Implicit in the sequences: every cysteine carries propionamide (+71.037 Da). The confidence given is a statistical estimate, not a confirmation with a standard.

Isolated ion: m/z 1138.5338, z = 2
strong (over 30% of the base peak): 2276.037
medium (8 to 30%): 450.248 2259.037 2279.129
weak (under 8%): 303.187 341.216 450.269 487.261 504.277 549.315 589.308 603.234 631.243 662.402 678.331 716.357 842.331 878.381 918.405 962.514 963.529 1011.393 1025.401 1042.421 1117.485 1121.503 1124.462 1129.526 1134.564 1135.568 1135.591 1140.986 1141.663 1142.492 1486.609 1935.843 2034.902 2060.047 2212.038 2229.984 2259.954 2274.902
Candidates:
  LQVYCDM(ox)TTDGGGWIVFQR (99%)
Molecular formula: C100H150N26O31S2 | Mass error: +5.7 ppm | Explained intensity: 72% | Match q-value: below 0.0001 | Organism: Homo sapiens | Precursor neutral mass: 2275.053 Da | Order not fixed by the main ion series: L1-Q2, D6-T9, D10-G11, G12-W14, F17-R19
Annotation:
y3 +FQR: 450.25
y4 +V: 549.32
y5 +I: 662.40
y8 +GGW: 962.51
y10 +DG: 1134.56
y16: 1935.84
y17 +V: 2034.90
b3 +LQV: 341.22
b4 +Y: 504.28
b5 +C: 678.33
b9: 1142.49
y15-NH3^2: 878.38
b4-NH3: 487.26
b9-H2O: 1124.46
parent-H2O^2: 1129.53
parent: 2276.04

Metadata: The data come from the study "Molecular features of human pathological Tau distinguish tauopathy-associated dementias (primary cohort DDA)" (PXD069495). In terms of species, the sample is from Homo sapiens. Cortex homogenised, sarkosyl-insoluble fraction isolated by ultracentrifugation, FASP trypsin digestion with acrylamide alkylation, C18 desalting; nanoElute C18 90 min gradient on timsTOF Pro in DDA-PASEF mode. Recorded for this sample: material: cerebral cortex; clinical group: chronic traumatic encephalopathy; extract: sarkosyl-insoluble fraction. Digest: trypsin. Note that the instrument was timsTOF Pro.